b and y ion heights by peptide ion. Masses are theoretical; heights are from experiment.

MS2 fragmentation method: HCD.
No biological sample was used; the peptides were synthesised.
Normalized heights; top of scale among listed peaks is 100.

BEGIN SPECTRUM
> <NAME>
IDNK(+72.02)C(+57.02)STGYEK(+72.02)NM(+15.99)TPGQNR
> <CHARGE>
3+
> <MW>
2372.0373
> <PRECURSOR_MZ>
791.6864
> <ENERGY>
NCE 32
MZ | I(rel) (%) | assignment
:-: | :-: | :-:
175.119 | 18 | y1
229.118 | 7 | b2
286.151 | 14 | y5(2+)
289.162 | 14 | y2
336.675 | 2 | y6(2+)
343.161 | 6 | b3
417.220 | 5 | y3
467.214 | 1 | y8(2+)
474.242 | 7 | y4
474.708 | 1 | b8(2+)
543.277 | 13 | b4
567.272 | 8 | y9(2+)
571.295 | 100 | y5
672.342 | 22 | y6
703.308 | 4 | b5
777.841 | 1 | b12(2+)
819.378 | 13 | y7
901.882 | 2 | b14(2+)
933.421 | 16 | y8
1133.537 | 6 | y9
1240.515 | 1 | b10
END SPECTRUM

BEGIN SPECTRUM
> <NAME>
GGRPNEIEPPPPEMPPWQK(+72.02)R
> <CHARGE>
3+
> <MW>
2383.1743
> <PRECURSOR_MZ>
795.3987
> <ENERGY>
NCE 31
MZ | I(rel) (%) | assignment
:-: | :-: | :-:
115.050 | 1 | b2
175.119 | 43 | y1
271.151 | 8 | b3
306.148 | 5 | b6(2+)
362.690 | 1 | b7(2+)
375.235 | 4 | y2
393.716 | 9 | y5(2+)
442.243 | 35 | y6(2+)
475.738 | 32 | b9(2+)
503.294 | 1 | y3
524.265 | 51 | b10(2+)
572.791 | 17 | b11(2+)
611.290 | 11 | b6
620.811 | 5 | y9(2+)
621.317 | 17 | b12(2+)
669.337 | 74 | y10(2+)
685.839 | 1 | b13(2+)
689.373 | 6 | y4
717.864 | 22 | y11(2+)
724.374 | 17 | b7
751.359 | 8 | b14(2+)
766.390 | 49 | y12(2+)
786.426 | 20 | y5
848.412 | 1 | b16(2+)
853.416 | 100 | b8
883.478 | 42 | y6
950.469 | 27 | b9
1008.996 | 1 | y16(2+)
1014.519 | 13 | y7
1047.522 | 13 | b10
1057.522 | 1 | y17(2+)
1105.539 | 2 | b19(2+)
1135.573 | 1 | y18(2+)
1143.562 | 13 | y8
1144.575 | 9 | b11
1240.614 | 30 | y9
1241.627 | 23 | b12
1337.667 | 23 | y10
1370.670 | 7 | b13
1434.720 | 7 | y11
1501.710 | 4 | b14
END SPECTRUM

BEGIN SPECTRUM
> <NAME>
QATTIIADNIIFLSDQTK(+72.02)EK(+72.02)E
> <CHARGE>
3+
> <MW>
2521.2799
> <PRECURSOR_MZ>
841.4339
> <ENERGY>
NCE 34
MZ | I(rel) (%) | assignment
:-: | :-: | :-:
148.060 | 37 | y1
200.103 | 25 | b2
239.113 | 10 | y3(2+)
301.151 | 13 | b3
339.171 | 14 | y4(2+)
348.177 | 100 | y2
402.198 | 11 | b4
477.219 | 23 | y3
515.282 | 40 | b5
628.366 | 38 | b6
699.404 | 13 | b7
741.372 | 11 | y11(2+)
814.430 | 24 | b8
928.473 | 73 | b9
1021.468 | 17 | y7
1023.541 | 37 | b18(2+)
1041.557 | 59 | b10
END SPECTRUM

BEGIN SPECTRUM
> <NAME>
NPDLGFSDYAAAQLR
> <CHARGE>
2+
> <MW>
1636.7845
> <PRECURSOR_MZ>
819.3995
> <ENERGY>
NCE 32
MZ | I(rel) (%) | assignment
:-: | :-: | :-:
175.119 | 21 | y1
212.103 | 76 | b2
288.203 | 10 | y2
327.130 | 31 | b3
416.262 | 8 | y3
440.214 | 16 | b4
487.299 | 12 | y4
497.235 | 10 | b5
558.336 | 23 | y5
571.285 | 3 | y10(2+)
599.796 | 1 | y11(2+)
629.373 | 25 | y6
644.304 | 5 | b6
656.338 | 3 | y12(2+)
731.336 | 1 | b7
762.378 | 8 | y14(2+)
792.436 | 40 | y7
846.363 | 3 | b8
907.463 | 27 | y8
994.495 | 60 | y9
1141.564 | 34 | y10
1151.500 | 1 | b11
1198.585 | 100 | y11
1311.669 | 27 | y12
1426.696 | 14 | y13
1523.749 | 1 | y14
END SPECTRUM

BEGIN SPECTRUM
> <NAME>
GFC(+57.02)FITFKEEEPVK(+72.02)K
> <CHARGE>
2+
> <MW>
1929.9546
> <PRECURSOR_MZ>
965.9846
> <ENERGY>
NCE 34
MZ | I(rel) (%) | assignment
:-: | :-: | :-:
147.113 | 53 | y1
347.229 | 100 | y2
365.128 | 19 | b3
543.350 | 100 | y4
801.435 | 15 | y6
930.478 | 20 | y7
1058.573 | 29 | y8
1205.641 | 33 | y9
1306.689 | 49 | y10
1566.841 | 19 | y12
END SPECTRUM

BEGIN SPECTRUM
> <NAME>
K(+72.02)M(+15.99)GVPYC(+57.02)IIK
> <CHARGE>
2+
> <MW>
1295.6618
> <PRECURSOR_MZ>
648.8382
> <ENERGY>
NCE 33
MZ | I(rel) (%) | assignment
:-: | :-: | :-:
147.113 | 50 | y1
260.197 | 41 | y2
301.154 | 4 | b5(2+)
348.159 | 100 | b2
373.281 | 16 | y3
405.180 | 77 | b3
504.249 | 71 | b4
601.301 | 6 | b5
764.365 | 20 | b6
949.518 | 21 | y8
END SPECTRUM

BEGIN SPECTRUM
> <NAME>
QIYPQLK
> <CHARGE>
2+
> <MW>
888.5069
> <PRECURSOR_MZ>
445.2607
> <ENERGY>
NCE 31
MZ | I(rel) (%) | assignment
:-: | :-: | :-:
147.113 | 26 | y1
242.150 | 11 | b2
243.158 | 18 | y4(2+)
260.197 | 15 | y2
324.689 | 18 | y5(2+)
388.255 | 15 | y3
405.213 | 3 | b3
485.308 | 100 | y4
502.266 | 10 | b4
630.325 | 1 | b5
648.372 | 36 | y5
761.456 | 2 | y6
END SPECTRUM

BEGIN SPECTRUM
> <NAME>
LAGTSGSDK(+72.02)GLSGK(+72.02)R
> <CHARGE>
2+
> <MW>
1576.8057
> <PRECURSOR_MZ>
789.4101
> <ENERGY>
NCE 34
MZ | I(rel) (%) | assignment
:-: | :-: | :-:
175.119 | 22 | y1
185.128 | 32 | b2
242.150 | 18 | b3
343.198 | 7 | b4
375.235 | 6 | y2
430.230 | 2 | b5
432.257 | 30 | y3
445.259 | 2 | y7(2+)
519.289 | 67 | y4
530.269 | 3 | b11(2+)
546.288 | 1 | y9(2+)
574.799 | 2 | y10(2+)
618.315 | 5 | y11(2+)
632.373 | 18 | y5
668.839 | 3 | y12(2+)
689.310 | 2 | b8
689.394 | 100 | y6
697.350 | 2 | y13(2+)
732.868 | 3 | y14(2+)
889.426 | 1 | b9
889.510 | 68 | y7
1004.537 | 46 | y8
1091.569 | 41 | y9
1148.591 | 91 | y10
1235.623 | 94 | y11
1336.670 | 13 | y12
1393.692 | 45 | y13
1464.729 | 10 | y14
END SPECTRUM

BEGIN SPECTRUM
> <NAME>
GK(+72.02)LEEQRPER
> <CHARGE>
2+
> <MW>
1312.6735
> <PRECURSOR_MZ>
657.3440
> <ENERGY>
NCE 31
MZ | I(rel) (%) | assignment
:-: | :-: | :-:
175.119 | 97 | y1
258.145 | 100 | b2
304.162 | 4 | y2
343.191 | 76 | y5(2+)
371.229 | 33 | b3
401.214 | 57 | y3
407.712 | 40 | y6(2+)
457.241 | 2 | b7(2+)
472.233 | 10 | y7(2+)
500.271 | 8 | b4
528.775 | 16 | y8(2+)
570.288 | 3 | b9(2+)
628.833 | 10 | y9(2+)
629.314 | 17 | b5
685.374 | 20 | y5
757.373 | 4 | b6
814.417 | 6 | y6
913.474 | 25 | b7
943.459 | 7 | y7
1056.543 | 6 | y8
1139.569 | 30 | b9
END SPECTRUM

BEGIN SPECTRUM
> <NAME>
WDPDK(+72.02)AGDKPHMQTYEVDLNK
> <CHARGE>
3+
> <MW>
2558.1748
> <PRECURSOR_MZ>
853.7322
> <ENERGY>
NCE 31
MZ | I(rel) (%) | assignment
:-: | :-: | :-:
131.081 | 15 | y2(2+)
147.113 | 100 | y1
245.137 | 3 | y4(2+)
261.156 | 92 | y2
374.240 | 45 | y3
393.177 | 3 | b6(2+)
489.267 | 36 | y4
514.193 | 9 | b4
588.335 | 21 | y5
591.775 | 3 | b10(2+)
717.378 | 10 | y6
725.825 | 31 | b12(2+)
737.853 | 13 | y12(2+)
785.346 | 1 | b6
801.901 | 19 | y13(2+)
880.441 | 14 | y7
887.925 | 43 | y15(2+)
923.444 | 32 | y16(2+)
957.395 | 9 | b8
981.489 | 25 | y8
986.431 | 16 | b16(2+)
1023.502 | 56 | y17(2+)
1081.015 | 15 | y18(2+)
1093.478 | 2 | b18(2+)
1109.547 | 2 | y9
1129.542 | 42 | y19(2+)
1240.588 | 6 | y10
1450.642 | 5 | b12
1474.699 | 17 | y12
END SPECTRUM

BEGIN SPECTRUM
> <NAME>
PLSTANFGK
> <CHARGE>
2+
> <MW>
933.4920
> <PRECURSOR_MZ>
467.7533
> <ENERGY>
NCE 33
MZ | I(rel) (%) | assignment
:-: | :-: | :-:
147.113 | 20 | y1
204.134 | 25 | y2
211.144 | 38 | b2
298.176 | 7 | b3
351.203 | 36 | y3
465.246 | 21 | y4
536.283 | 19 | y5
637.330 | 18 | y6
724.362 | 100 | y7
837.446 | 48 | y8
END SPECTRUM

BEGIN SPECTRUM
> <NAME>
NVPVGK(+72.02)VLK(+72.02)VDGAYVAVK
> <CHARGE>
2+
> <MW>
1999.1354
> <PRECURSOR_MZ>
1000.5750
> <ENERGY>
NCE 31
MZ | I(rel) (%) | assignment
:-: | :-: | :-:
147.113 | 28 | y1
214.119 | 33 | b2
246.181 | 27 | y2
311.171 | 26 | b3
317.218 | 28 | y3
410.240 | 14 | b4
416.287 | 7 | y4
467.261 | 15 | b5
579.350 | 7 | y5
650.387 | 4 | y6
667.377 | 11 | b6
707.409 | 19 | y7
766.446 | 11 | b7
822.436 | 46 | y8
842.469 | 2 | b15(2+)
845.493 | 7 | y15(2+)
879.530 | 3 | b8
894.019 | 100 | y16(2+)
921.504 | 48 | y9
943.554 | 6 | y17(2+)
1079.646 | 8 | b9
1121.620 | 42 | y10
1178.714 | 4 | b10
1234.704 | 30 | y11
1333.773 | 31 | y12
1533.889 | 9 | y13
1590.910 | 17 | y14
1689.979 | 4 | y15
1787.031 | 10 | y16
END SPECTRUM

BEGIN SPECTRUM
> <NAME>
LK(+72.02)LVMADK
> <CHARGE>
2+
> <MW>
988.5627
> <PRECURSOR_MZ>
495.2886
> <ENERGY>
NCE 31
MZ | I(rel) (%) | assignment
:-: | :-: | :-:
147.113 | 27 | y1
262.140 | 16 | y2
314.207 | 66 | b2
333.177 | 30 | y3
338.689 | 1 | y6(2+)
427.292 | 14 | b3
438.747 | 6 | y7(2+)
464.217 | 37 | y4
526.360 | 4 | b4
563.286 | 29 | y5
676.370 | 100 | y6
728.438 | 1 | b6
876.486 | 40 | y7
END SPECTRUM

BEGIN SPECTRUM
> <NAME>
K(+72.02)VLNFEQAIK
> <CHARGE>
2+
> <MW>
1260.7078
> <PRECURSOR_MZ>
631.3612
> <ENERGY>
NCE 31
MZ | I(rel) (%) | assignment
:-: | :-: | :-:
147.113 | 30 | y1
260.197 | 12 | y2
300.192 | 67 | b2
331.234 | 28 | y3
368.205 | 5 | y6(2+)
402.219 | 3 | b6(2+)
413.276 | 7 | b3
459.293 | 7 | y4
588.335 | 8 | y5
674.387 | 14 | b5
735.404 | 10 | y6
849.446 | 60 | y7
931.488 | 4 | b7
962.531 | 100 | y8
1061.599 | 13 | y9
END SPECTRUM